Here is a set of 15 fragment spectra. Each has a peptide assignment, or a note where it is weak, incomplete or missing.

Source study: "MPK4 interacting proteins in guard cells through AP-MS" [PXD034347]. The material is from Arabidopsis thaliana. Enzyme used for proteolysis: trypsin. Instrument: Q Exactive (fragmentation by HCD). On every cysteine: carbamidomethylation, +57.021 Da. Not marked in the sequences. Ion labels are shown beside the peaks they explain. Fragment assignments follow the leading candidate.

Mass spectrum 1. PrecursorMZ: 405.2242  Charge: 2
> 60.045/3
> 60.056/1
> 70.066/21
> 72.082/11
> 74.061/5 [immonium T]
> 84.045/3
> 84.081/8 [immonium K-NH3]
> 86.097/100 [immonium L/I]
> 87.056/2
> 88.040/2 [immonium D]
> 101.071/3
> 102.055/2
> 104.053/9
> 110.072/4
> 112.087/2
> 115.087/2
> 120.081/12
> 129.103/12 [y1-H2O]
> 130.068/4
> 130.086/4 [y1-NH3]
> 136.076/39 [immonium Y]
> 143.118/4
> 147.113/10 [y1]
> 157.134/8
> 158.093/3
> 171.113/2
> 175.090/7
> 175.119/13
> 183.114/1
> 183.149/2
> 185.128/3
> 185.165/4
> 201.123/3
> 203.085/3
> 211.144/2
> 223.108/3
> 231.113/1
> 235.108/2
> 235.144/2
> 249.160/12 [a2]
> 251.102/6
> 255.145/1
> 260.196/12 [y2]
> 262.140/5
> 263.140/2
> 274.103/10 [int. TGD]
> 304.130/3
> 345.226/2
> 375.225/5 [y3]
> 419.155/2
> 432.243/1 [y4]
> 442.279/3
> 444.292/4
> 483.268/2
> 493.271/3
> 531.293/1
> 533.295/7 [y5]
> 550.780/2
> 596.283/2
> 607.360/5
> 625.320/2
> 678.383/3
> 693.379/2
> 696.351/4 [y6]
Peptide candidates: {"LYTGDLK": "55%", "LASYLDK": "40%"}

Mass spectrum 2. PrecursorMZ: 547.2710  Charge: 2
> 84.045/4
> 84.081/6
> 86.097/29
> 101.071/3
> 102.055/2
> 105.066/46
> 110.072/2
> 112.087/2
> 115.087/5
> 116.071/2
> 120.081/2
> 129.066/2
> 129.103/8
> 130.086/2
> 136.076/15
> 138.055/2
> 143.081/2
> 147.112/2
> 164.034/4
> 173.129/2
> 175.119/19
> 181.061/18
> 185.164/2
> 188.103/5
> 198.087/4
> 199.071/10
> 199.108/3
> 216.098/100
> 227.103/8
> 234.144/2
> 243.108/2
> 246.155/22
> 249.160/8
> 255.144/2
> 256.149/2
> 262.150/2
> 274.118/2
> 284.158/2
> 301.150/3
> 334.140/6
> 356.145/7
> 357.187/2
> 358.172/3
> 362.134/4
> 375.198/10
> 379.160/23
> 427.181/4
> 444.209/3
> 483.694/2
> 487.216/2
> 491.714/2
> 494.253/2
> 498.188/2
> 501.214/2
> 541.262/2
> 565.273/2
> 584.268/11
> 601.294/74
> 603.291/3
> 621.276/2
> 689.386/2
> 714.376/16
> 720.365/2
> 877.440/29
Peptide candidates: not identified

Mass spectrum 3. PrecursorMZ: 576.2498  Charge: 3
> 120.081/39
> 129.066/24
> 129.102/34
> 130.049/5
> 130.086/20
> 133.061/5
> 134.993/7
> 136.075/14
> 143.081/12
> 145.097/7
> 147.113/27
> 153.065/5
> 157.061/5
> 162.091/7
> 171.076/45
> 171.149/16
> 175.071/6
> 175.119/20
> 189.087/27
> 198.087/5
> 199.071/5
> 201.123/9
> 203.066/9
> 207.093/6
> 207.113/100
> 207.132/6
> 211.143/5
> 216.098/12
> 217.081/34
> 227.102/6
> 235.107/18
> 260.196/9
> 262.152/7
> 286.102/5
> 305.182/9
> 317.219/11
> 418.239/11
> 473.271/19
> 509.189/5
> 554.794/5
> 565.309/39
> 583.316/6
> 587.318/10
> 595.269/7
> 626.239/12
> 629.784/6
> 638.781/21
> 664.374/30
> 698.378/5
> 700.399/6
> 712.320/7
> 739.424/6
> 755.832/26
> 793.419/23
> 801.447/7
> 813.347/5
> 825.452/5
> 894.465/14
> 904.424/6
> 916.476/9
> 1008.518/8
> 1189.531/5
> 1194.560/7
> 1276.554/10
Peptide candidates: no reliable match

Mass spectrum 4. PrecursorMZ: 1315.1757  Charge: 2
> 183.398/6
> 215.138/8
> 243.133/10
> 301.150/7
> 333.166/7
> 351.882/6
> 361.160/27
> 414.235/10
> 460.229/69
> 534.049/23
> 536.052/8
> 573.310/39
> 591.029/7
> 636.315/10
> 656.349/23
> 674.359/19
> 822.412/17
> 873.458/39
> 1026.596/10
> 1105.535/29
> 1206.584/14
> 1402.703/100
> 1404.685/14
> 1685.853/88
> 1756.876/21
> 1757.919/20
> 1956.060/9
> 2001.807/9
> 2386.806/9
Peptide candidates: no confident match

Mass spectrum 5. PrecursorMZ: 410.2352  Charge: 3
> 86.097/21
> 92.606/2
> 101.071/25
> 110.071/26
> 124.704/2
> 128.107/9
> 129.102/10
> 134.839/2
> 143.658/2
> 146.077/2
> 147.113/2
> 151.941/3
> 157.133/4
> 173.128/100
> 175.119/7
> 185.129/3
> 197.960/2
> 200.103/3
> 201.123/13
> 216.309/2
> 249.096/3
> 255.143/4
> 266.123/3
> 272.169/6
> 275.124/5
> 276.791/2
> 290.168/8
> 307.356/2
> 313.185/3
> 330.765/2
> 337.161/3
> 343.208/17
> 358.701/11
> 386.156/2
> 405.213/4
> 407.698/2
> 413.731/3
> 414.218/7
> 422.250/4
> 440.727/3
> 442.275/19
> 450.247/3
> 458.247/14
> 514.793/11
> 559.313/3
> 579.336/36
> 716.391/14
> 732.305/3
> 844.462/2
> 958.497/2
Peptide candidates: unidentified

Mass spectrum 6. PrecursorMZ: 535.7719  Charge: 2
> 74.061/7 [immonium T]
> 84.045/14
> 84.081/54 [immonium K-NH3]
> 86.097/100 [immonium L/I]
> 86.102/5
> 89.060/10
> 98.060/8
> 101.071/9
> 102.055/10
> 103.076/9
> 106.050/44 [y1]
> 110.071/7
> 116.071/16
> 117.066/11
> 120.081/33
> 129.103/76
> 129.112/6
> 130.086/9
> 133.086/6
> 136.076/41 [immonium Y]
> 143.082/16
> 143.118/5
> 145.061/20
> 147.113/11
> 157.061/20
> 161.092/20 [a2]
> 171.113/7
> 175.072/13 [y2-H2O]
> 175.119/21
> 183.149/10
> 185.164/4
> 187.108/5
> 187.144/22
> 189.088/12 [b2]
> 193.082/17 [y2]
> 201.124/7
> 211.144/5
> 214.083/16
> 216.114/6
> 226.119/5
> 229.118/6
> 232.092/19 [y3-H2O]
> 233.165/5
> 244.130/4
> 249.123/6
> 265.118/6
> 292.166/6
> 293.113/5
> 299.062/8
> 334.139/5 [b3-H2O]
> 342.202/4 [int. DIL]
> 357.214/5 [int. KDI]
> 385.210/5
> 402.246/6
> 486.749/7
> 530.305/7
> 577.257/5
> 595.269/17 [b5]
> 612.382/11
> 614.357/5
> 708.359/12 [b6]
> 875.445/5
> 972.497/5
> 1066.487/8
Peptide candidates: {"STYKDILGSS": "80%"}

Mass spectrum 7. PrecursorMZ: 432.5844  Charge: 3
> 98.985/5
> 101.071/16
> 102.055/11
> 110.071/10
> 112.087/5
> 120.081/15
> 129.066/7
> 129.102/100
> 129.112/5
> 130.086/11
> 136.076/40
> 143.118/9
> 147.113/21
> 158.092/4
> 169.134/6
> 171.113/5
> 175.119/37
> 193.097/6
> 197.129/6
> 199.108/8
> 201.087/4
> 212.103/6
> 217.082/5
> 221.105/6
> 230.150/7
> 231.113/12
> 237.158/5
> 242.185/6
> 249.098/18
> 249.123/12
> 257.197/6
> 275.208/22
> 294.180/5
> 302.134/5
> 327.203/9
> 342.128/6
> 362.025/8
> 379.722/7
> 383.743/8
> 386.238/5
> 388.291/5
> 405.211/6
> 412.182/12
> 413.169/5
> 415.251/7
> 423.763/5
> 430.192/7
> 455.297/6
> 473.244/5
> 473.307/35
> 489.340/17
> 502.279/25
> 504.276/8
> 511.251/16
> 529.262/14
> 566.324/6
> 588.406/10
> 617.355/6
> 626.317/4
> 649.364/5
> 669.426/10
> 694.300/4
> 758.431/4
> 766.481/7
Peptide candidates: no peptide assigned

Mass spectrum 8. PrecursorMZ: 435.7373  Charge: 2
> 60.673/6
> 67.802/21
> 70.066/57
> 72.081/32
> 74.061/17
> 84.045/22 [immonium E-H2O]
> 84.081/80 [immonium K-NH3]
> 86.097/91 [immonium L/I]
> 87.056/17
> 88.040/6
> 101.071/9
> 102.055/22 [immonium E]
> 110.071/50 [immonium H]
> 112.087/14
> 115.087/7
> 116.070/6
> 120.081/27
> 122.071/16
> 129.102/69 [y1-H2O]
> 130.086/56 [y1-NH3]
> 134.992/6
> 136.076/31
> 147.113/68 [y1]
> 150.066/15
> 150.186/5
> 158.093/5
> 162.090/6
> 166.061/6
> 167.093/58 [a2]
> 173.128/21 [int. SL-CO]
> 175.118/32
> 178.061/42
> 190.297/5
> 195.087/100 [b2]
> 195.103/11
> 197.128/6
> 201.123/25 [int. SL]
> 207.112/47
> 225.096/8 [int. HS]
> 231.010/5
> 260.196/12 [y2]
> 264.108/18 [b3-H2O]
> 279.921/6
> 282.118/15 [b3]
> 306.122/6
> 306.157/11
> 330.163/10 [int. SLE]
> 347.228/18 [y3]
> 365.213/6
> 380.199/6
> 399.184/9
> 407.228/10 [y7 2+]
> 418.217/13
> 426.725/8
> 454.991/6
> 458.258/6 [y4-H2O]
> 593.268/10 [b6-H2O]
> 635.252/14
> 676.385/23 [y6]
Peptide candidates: {"GHSLESIK": "90%"}
PTMs: none
Order not fixed by the main ion series: L4-E5

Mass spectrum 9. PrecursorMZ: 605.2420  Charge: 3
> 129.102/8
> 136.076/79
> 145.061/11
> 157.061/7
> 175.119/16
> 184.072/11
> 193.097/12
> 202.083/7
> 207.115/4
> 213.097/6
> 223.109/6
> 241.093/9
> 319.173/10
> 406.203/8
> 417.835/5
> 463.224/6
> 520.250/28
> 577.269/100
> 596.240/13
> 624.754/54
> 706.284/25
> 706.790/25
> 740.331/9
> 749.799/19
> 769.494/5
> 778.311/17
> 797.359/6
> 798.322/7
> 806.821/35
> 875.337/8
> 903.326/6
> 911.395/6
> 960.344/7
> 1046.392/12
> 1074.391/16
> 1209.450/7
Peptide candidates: no reliable match

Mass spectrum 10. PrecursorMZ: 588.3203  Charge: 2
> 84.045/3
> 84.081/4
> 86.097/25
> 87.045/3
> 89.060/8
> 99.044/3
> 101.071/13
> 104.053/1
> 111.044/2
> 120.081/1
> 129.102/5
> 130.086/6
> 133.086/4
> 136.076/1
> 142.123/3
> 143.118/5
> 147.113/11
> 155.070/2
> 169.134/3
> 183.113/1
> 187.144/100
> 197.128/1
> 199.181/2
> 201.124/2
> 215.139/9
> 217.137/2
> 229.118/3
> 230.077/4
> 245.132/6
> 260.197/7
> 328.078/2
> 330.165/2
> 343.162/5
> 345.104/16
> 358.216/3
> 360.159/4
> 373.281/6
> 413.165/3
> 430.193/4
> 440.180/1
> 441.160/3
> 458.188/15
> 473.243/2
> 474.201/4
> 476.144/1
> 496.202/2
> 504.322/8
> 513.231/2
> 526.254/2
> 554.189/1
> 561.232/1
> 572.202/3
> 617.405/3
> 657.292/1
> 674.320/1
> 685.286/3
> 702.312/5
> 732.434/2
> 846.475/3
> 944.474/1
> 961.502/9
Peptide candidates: unassigned

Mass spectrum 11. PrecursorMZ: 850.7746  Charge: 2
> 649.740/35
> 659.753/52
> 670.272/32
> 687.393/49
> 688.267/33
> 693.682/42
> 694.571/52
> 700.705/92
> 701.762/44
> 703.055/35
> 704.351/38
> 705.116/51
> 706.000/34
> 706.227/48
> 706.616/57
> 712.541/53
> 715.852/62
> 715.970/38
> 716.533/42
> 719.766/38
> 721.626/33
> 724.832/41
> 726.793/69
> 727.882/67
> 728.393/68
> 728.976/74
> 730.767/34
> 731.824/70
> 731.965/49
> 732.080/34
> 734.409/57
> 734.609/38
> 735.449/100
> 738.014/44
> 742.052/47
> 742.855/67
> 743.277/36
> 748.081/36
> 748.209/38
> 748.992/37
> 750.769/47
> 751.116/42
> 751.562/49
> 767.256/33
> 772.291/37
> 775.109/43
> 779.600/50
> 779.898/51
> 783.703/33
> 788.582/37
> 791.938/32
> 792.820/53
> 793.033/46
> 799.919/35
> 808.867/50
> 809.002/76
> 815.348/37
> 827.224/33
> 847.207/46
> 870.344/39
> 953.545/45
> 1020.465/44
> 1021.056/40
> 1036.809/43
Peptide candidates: unassigned

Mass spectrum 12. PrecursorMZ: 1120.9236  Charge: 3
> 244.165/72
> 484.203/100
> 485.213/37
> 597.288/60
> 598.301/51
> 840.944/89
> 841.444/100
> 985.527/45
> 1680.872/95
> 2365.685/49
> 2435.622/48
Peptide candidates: not identified

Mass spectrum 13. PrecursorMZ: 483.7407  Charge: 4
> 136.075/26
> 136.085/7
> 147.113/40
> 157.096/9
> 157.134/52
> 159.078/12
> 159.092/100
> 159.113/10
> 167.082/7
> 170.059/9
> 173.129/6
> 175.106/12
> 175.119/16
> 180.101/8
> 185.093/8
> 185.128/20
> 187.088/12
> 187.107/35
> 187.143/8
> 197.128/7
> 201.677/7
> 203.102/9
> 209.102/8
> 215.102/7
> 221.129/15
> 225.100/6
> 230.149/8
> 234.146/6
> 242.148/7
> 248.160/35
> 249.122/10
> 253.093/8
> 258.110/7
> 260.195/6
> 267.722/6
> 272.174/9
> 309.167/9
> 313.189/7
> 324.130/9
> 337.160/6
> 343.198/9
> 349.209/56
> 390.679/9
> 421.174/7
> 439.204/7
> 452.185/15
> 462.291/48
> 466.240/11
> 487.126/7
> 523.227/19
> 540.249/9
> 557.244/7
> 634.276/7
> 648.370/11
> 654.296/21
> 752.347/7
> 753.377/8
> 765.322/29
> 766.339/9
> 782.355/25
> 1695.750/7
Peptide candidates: no peptide assigned

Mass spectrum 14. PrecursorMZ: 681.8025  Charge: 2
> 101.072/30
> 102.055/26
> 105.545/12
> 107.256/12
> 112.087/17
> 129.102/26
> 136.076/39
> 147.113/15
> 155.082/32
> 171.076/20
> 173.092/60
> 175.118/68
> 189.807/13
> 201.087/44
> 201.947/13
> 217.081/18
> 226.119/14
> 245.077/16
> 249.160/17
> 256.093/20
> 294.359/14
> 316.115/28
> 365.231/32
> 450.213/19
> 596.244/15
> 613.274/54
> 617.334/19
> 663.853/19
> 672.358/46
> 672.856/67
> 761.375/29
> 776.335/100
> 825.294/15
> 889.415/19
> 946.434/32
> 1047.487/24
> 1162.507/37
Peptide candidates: unknown

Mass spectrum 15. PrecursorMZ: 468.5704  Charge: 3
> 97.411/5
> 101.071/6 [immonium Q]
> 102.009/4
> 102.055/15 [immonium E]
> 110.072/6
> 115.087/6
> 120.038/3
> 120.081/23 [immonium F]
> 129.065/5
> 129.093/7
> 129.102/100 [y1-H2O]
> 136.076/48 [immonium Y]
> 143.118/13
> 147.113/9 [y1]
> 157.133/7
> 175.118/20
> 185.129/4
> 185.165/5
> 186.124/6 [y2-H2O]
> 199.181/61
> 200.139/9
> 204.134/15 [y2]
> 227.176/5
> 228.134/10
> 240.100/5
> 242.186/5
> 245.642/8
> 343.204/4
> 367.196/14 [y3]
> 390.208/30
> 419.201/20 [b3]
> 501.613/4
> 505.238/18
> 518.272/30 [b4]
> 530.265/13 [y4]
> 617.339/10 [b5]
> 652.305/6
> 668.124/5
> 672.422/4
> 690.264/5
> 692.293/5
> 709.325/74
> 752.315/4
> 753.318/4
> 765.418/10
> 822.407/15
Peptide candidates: {"FRDVVEQYYGK": "98%"}
PTMs: none
Order not fixed by the main ion series: F1-D3, E6-Q7